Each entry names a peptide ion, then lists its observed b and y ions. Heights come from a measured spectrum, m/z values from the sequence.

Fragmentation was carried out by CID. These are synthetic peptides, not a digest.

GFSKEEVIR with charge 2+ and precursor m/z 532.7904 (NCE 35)
(175.119, 7) = y1
(205.097, 6) = b2
(210.616, 1) = b4++
(275.137, 1) = b5++
(288.203, 6) = y2
(292.129, 4) = b3
(323.182, 1) = y5++
(339.658, 1) = b6++
(387.229, 33) = y6++
(387.271, 33) = y3
(420.224, 2) = b4
(430.745, 68) = y7++
(504.280, 12) = y8++
(516.314, 38) = y4
(549.267, 7) = b5
(645.357, 100) = y5
(678.309, 5) = b6
(773.452, 20) = y6
(777.378, 5) = b7
(860.484, 31) = y7
(890.462, 8) = b8
(1007.552, 1) = y8

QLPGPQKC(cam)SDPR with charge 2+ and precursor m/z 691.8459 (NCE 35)
(242.150, 1) = b2
(272.172, 100) = y2
(339.203, 1) = b3
(375.219, 1) = b7++
(381.682, 1) = y6++
(387.199, 1) = y3
(396.224, 1) = b4
(474.231, 1) = y4
(494.237, 1) = y8++
(556.264, 1) = b10++
(571.275, 34) = y10++
(621.336, 1) = b6
(627.817, 2) = y11++
(634.261, 2) = y5
(749.430, 1) = b7
(762.356, 1) = y6
(890.415, 1) = y7
(909.461, 1) = b8
(987.468, 1) = y8
(996.493, 1) = b9
(1044.489, 1) = y9
(1111.520, 77) = b10
(1141.542, 8) = y10
(1208.573, 1) = b11
(1254.626, 1) = y11

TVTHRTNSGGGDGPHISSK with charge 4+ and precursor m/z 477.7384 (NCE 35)
(147.113, 1) = y1
(161.092, 1) = y3++
(191.111, 1) = y5+++
(199.115, 1) = b5+++
(201.123, 4) = b2
(223.462, 1) = y6+++
(234.145, 1) = y2
(286.164, 6) = y5++
(298.169, 1) = b5++
(299.819, 1) = y9+++
(299.823, 1) = b8+++
(302.171, 1) = b3
(321.177, 4) = y3
(334.690, 1) = y6++
(348.693, 1) = b6++
(363.201, 41) = y7++
(395.187, 2) = b12+++
(404.858, 2) = y13+++
(405.714, 3) = b7++
(434.261, 13) = y4
(439.230, 3) = b4
(446.545, 2) = b14+++
(449.225, 5) = y9++
(449.230, 5) = b8++
(490.575, 2) = y15+++
(492.231, 9) = b15+++
(506.246, 3) = y11++
(506.252, 3) = b10++
(534.763, 1) = b11++
(536.261, 14) = y16+++
(549.762, 5) = y12++
(558.936, 3) = b17+++
(569.943, 100) = y17+++
(571.320, 3) = y5
(592.276, 28) = b12++
(595.331, 2) = b5
(602.966, 2) = y18+++
(606.784, 1) = y13++
(620.787, 3) = b13++
(657.308, 2) = y14++
(668.373, 4) = y6
(669.313, 1) = b14++
(696.379, 1) = b6
(725.394, 1) = y7
(735.358, 1) = y15++
(737.843, 1) = b15++
(810.422, 1) = b7
(840.421, 1) = y8
(854.411, 1) = y17++
(881.417, 1) = b18++
(897.442, 1) = y9
(897.454, 1) = b8
(954.464, 1) = y10
(954.475, 1) = b9
(1011.485, 1) = y11
(1011.497, 1) = b10
(1098.517, 1) = y12
(1183.545, 1) = b12

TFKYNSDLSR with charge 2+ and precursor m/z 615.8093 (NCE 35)
(175.119, 1) = y1
(249.123, 3) = b2
(262.151, 2) = y2
(289.151, 1) = y5++
(346.172, 1) = y6++
(371.182, 1) = b6++
(375.235, 17) = y3
(377.218, 4) = b3
(427.704, 1) = y7++
(485.237, 1) = b8++
(490.262, 3) = y4
(491.751, 100) = y8++
(540.282, 17) = b4
(565.285, 13) = y9++
(577.294, 11) = y5
(654.325, 3) = b5
(691.337, 40) = y6
(741.357, 1) = b6
(854.400, 90) = y7
(856.384, 11) = b7
(969.468, 1) = b8
(982.495, 19) = y8
(1056.500, 1) = b9
(1129.564, 1) = y9